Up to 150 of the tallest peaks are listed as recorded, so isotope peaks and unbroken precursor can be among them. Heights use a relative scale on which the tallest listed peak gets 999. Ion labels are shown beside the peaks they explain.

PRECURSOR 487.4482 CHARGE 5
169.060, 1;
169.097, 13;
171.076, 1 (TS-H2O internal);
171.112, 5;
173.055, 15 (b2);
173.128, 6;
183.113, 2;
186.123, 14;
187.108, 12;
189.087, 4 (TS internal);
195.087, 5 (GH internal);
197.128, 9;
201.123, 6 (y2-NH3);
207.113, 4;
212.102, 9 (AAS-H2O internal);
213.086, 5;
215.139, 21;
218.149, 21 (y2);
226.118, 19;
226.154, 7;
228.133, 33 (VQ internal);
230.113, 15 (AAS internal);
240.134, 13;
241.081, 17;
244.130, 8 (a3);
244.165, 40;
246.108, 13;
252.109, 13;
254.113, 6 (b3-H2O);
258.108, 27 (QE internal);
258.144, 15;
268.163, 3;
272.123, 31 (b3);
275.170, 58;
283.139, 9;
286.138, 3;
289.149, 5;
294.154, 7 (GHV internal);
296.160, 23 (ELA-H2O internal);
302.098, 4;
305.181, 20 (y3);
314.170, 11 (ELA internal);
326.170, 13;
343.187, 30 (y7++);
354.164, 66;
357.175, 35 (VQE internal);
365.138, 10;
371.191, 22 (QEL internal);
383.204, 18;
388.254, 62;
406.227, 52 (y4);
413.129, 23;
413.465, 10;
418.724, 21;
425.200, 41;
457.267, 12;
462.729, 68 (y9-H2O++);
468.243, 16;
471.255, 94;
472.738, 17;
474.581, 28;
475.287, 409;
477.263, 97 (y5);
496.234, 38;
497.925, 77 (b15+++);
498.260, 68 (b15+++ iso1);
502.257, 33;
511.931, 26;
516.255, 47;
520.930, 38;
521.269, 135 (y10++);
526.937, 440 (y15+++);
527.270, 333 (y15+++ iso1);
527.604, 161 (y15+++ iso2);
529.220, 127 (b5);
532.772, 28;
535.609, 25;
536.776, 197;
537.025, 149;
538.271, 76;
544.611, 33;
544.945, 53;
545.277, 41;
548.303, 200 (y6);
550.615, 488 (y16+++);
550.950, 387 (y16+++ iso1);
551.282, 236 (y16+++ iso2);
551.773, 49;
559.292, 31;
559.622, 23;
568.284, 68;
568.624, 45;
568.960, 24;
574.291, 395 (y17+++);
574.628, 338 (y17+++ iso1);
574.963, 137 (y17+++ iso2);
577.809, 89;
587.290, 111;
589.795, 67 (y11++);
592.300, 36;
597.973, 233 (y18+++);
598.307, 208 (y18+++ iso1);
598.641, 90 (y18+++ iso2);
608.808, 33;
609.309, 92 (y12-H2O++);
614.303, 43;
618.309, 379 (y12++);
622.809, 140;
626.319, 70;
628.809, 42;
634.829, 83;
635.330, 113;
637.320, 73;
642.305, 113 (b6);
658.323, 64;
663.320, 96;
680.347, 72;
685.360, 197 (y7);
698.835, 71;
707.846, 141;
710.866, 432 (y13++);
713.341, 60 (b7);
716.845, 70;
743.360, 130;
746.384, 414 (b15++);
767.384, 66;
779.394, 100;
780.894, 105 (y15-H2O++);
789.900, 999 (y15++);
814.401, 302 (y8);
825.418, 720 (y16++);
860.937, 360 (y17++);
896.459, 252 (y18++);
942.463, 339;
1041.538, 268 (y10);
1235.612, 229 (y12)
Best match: GDVQELAAASAK[+57.0215]GHVQEHAATSAK
Posterior probability: 0.90
Mods: carbamidomethylation on K12 | Monoisotopic mass: 2432.2044 Da | Precursor error: +0.1 ppm | Intensity explained: 70% | Cleavages seen: 19 of 23 | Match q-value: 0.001 | Species: Solanum tuberosum | Order taken from the database: G1-D2, Q4-E5, S10-A11, A23-K24

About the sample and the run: Sample organism: Solanum tuberosum. Recorded for this sample: material: recombinant protein (GST-StBPA) in vitro kinase reaction; treatment: MBP-StBAK1 kinase domain. Cleaved with trypsin. MS used: Q Exactive.